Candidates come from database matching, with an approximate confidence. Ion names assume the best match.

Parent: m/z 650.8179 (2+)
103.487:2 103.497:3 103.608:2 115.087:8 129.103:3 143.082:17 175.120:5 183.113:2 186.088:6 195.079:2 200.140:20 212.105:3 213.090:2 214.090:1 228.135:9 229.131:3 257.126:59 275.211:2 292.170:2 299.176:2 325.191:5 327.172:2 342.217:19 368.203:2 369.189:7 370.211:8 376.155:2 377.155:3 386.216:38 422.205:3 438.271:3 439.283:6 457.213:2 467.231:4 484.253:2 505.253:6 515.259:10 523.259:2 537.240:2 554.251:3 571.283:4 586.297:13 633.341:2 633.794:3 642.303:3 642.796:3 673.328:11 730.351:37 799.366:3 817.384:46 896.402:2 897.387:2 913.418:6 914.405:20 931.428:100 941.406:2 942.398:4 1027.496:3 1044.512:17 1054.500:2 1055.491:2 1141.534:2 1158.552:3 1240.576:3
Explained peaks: 175.120 (y1 +R), 386.216 (y3 +PN), 515.259 (y4 +E), 586.297 (y5 +A), 673.328 (y6 +S), 730.351 (y7 +G), 817.384 (y8 +S), 931.428 (y9 +N), 1044.512 (y10 +I), 1158.552 (y11 +N), 143.082 (b2 +AA), 257.126 (b3 +N), 370.211 (b4 +I), 484.253 (b5 +N), 571.283 (b6 +S), 368.203 (y3-H2O), 369.189 (y3-NH3), 799.366 (y8-H2O), 913.418 (y9-H2O), 914.405 (y9-NH3), 457.213 (y9-H2O++), 1141.534 (y11-NH3), 467.231 (b5-NH3), 115.087 (a2), 229.131 (a3), 342.217 (a4), 642.303 (parent-NH3++), 186.088 (AN internal), 200.140 (NI-CO internal), 212.105 (PN internal), 228.135 (NI internal)
Putative peptide: AANINSGSAEPNR [high, 99%]
Elemental formula: C51H85N19O21
Precursor mass error: +3.5 ppm
Backbone bonds with an ion: 10 of 12
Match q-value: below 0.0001
Protein match: Large ribosomal subunit protein uL11 (rplK, A0A8S0W6S9)
Neutral mass: 1299.621 Da

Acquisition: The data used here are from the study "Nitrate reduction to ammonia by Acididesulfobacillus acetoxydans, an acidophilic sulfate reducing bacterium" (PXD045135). Material from Acididesulfobacillus acetoxydans was analysed. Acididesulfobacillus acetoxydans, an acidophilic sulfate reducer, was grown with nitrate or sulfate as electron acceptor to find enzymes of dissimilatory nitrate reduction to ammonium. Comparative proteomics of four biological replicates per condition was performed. Recorded for this sample: strain: DSM 29876; material: cells; medium: anoxic basal medium with glycerol and yeast extract; time: mid-exponential phase; treatment: sulfate as electron acceptor (20 mM sulfate). The proteins were cleaved with trypsin. These are HCD spectra acquired on Orbitrap Exploris 480.